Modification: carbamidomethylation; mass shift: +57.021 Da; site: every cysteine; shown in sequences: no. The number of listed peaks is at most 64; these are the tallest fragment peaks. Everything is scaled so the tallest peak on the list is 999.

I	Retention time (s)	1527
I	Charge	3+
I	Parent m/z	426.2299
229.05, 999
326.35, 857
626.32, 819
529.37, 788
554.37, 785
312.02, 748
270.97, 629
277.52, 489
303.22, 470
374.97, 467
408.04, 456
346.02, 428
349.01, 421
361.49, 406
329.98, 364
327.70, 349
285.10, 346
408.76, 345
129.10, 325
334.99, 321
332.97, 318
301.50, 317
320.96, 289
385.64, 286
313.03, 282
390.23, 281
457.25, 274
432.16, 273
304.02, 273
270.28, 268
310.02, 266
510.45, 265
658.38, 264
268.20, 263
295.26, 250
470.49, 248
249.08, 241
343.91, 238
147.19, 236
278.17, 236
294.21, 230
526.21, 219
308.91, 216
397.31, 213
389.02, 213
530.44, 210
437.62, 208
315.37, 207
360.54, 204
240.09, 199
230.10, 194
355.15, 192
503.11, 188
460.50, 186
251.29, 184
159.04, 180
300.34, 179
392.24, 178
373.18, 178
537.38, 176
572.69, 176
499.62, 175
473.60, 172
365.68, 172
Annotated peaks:
y2: 303.22
y3: 432.16
y4: 529.37
y5: 626.32
b4: 457.25
b5: 554.37
b6++: 326.35
b7++: 374.97
b2-NH3: 268.20
b2 or y2-H2O: 285.10
y4 iso1: 530.44
Candidate: KRDGPPPPEQR
Assignment confidence: very strong, 99%
Calculated monoisotopic mass: 1275.6684 Da; Precursor error: -0.4 ppm; Bonds covered: 6 of 10; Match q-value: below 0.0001; Measured neutral mass: 1275.668 Da

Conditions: The sample analysed here came from Arabidopsis thaliana. The study asks how CLE45 peptide signalling through the receptor kinase BAM3 regulates its downstream effector MAKR5 in Arabidopsis vascular development. MAKR5-GFP was immunoprecipitated from wild-type or bam3-2 backgrounds after mock or CLE45 treatment in three experiments (roots, seedlings, VISUAL-assay cotyledons). Interactors and MAKR5 phosphorylation were analysed by LC-MS/MS. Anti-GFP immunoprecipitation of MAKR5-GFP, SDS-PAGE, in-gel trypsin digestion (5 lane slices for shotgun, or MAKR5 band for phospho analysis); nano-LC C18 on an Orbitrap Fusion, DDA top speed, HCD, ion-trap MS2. Sample details: treatment: CLE45 peptide; material: roots; dose: 20 nM; time: 3 h treatment; extract: anti-GFP immunoprecipitate, gel lane 15-250 kDa. The peptides come from proteins digested with trypsin. Data were collected on Orbitrap Fusion. Fragment m/z values are accurate only to about 0.5.